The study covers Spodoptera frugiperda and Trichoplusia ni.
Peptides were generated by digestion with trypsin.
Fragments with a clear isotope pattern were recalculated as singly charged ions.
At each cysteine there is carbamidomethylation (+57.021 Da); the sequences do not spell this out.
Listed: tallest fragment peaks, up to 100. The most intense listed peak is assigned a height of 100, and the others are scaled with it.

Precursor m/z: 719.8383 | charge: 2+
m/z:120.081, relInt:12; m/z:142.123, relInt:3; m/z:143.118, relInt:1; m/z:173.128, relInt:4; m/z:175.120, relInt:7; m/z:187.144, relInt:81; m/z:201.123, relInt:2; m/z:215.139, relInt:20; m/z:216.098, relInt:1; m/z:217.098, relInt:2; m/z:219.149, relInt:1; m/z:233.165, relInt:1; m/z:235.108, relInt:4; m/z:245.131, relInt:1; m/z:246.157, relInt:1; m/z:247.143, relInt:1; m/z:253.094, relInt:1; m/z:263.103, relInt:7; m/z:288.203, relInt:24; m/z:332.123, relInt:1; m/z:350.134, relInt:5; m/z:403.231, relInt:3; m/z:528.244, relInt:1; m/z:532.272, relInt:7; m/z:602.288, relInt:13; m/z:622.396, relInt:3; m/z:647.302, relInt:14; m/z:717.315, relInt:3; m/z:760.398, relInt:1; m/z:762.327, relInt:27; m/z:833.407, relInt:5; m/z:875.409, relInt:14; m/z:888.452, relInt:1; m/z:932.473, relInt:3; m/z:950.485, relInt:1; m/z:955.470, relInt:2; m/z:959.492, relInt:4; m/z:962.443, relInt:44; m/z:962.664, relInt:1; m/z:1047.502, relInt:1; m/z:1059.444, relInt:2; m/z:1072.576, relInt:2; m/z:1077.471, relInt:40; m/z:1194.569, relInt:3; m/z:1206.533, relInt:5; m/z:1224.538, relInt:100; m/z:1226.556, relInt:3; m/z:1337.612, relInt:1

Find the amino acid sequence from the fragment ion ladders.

The uncharged mass of the precursor at m/z 719.8383 (2+) is 1437.662 Da.

y series, C-terminal end first, starting from the mass of water plus a proton (19.018):
y1 175.120: +156.102 = R
y2 288.203: +113.083 = L/I
y3 403.231: +115.028 = D
y4 532.272: +129.041 = E
y5 647.302: +115.030 = D
y6 762.327: +115.025 = D
y7 875.409: +113.082 = L/I
y8 962.443: +87.034 = S
y9 1077.471: +115.028 = D
y10 1224.538: +147.067 = F
y11 1337.612: +113.074 = L/I
Gap from the last y ion to MH+: 101.06 = T

Matched to TIFDSLDDEDLR, 1437.662 Da calc. The mass differences alone cannot distinguish L from I.

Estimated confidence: 99%
Explained peaks: 120.081: F immonium, 173.128: int. SL-CO, 175.120: y_1, 187.144: a_2, 201.123: int. SL, 215.139: b_2, 235.108: int. FD-CO, 263.103: int. FD, 288.203: y_2, 332.123: int. FDS-H2O, 350.134: int. FDS, 403.231: y_3, 532.272: y_4, 647.302: y_5, 762.327: y_6, 875.409: y_7, 962.443: y_8, 1077.471: y_9, 1206.533: y_10-H2O, 1224.538: y_10, 1337.612: y_11